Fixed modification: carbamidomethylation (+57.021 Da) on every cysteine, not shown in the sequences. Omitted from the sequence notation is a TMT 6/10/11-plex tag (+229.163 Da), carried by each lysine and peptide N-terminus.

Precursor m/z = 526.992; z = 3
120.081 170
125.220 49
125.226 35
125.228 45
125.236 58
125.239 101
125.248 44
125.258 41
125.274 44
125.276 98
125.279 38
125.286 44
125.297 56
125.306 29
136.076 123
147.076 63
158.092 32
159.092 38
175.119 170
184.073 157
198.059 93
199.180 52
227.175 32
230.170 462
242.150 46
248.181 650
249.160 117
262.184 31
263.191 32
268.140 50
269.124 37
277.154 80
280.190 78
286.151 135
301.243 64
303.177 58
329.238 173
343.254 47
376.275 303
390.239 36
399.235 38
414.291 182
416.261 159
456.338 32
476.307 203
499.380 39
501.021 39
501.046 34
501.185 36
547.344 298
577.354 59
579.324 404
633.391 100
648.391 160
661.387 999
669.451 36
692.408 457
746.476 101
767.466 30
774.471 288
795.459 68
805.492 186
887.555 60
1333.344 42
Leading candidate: VFANILLYIQR (very high, 99%)
Mods: only the fixed ones | Chemical formula: C73[13C]4H124N17[15N]O17 | Monoisotopic mass: 1577.9496 Da | Backbone bonds with an ion: 10 of 10 | Protein: Eukaryotic translation initiation factor 3 subunit L (EIF3L, A0A8C4Z871)
Ions assigned: {"immonium F": 120.081, "immonium Y": 136.076, "y1-NH3": 158.092, "y1": 175.119, "int(IL-CO)": 199.180, "int(IL)": 227.175, "tag ion": 230.170, "int(IQ)": 242.150, "int(LY-CO)": 249.160, "int(LY)": 277.154, "y2-NH3": 286.151, "a1": 301.243, "y2": 303.177, "b1": 329.238, "int(LLY)": 390.239, "y3-NH3": 399.235, "y3": 416.261, "b2": 476.307, "b3": 547.344, "y4": 579.324, "a4": 633.391, "b4": 661.387, "y5": 692.408, "a5": 746.476, "b5": 774.471, "y6": 805.492, "b6": 887.555}

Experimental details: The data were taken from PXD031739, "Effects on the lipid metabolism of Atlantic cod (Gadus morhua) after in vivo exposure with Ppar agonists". Taxon: Gadus morhua. The digesting enzyme was trypsin. Tandem mass spectra were obtained on Q Exactive by means of HCD fragmentation.